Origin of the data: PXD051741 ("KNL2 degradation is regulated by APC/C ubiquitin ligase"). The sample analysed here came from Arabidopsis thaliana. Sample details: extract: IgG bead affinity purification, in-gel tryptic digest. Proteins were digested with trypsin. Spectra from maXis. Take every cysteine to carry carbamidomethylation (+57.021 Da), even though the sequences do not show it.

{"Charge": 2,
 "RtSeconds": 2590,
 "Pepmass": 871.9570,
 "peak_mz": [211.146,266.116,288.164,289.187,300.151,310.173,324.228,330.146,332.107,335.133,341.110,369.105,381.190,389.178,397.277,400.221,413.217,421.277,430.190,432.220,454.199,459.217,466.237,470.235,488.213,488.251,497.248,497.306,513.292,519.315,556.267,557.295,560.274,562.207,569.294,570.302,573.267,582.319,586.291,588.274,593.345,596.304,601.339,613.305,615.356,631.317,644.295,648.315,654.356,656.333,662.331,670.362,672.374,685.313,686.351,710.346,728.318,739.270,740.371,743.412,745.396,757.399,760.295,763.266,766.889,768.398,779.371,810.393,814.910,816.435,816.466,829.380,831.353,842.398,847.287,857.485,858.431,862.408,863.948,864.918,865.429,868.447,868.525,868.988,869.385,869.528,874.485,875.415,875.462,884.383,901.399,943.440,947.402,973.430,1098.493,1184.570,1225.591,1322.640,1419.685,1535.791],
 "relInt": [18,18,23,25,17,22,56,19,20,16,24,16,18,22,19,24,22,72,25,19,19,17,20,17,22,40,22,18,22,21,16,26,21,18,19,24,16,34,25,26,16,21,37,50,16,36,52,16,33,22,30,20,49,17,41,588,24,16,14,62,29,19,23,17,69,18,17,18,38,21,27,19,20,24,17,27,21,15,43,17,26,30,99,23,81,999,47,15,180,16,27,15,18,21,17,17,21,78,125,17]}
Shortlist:
#1 IPLPPPVQSGSSFSSSR (good)
Mods: none; Molecular formula: C77H123N21O25; Theoretical neutral mass: 1741.8999 Da; Error: -0.3 ppm; Intensity explained: 25%; Cleavages seen: 5 of 16; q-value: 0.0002; From protein: E3 ubiquitin-protein ligase RGLG1 (RGLG1, Q9SS90); Position in protein: 403-419
Assigned peaks: 211.146: b2, 324.228: b3, 421.277: b4, 613.305: y12^2, 710.346: y14^2, 766.889: y15^2, 884.383: y9-17, 901.399: y9, 1225.591: y12, 1322.640: y13, 1419.685: y14